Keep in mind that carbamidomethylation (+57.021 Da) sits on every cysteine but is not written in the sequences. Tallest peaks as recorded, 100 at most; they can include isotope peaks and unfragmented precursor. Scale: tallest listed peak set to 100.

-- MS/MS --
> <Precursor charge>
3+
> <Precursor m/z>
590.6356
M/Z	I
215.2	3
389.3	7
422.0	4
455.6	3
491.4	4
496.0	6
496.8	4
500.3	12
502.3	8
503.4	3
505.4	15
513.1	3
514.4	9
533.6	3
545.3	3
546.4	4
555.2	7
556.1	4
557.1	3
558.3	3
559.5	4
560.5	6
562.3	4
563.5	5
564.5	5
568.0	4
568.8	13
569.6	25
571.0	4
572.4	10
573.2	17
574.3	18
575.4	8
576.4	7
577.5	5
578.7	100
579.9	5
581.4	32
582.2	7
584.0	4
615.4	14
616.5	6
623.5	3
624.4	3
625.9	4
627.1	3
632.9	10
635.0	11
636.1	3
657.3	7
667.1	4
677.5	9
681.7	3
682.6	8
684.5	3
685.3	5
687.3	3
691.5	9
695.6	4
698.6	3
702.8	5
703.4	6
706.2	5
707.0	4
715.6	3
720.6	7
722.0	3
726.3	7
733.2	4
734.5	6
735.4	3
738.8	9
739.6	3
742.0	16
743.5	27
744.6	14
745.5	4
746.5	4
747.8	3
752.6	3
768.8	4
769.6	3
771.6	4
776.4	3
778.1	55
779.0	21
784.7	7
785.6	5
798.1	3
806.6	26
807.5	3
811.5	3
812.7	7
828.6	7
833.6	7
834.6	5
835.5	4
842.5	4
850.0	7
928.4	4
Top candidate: none found
Neutral mass: 1768.885 Da

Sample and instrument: Organism: Magallana gigas. enzyme=trypsin. The fragment scans are low resolution (about ±0.5 m/z).